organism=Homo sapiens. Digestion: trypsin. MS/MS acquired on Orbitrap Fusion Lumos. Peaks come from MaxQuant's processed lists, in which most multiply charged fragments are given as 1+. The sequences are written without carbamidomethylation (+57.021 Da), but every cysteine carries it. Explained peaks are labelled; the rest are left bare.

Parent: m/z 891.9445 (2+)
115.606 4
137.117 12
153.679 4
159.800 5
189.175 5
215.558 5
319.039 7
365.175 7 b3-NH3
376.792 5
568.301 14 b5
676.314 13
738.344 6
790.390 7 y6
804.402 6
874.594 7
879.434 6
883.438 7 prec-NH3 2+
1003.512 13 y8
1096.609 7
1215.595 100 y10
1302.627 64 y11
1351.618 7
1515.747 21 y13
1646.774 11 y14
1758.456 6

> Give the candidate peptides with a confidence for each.
K[+8.0142]MNVSPDVNYEELAR[+10.0083] (firm)

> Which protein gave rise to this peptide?
26S proteasome regulatory subunit 6A (PSMC3, P17980), residues 372 to 386.

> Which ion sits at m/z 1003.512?
m/z 1003.512 = y8; the last 8 residues (VNYEELAR), charge 1+.

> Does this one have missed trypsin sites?
Missed sites: 0.

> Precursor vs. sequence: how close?
Expected m/z 891.9441; deviation +0.4 ppm.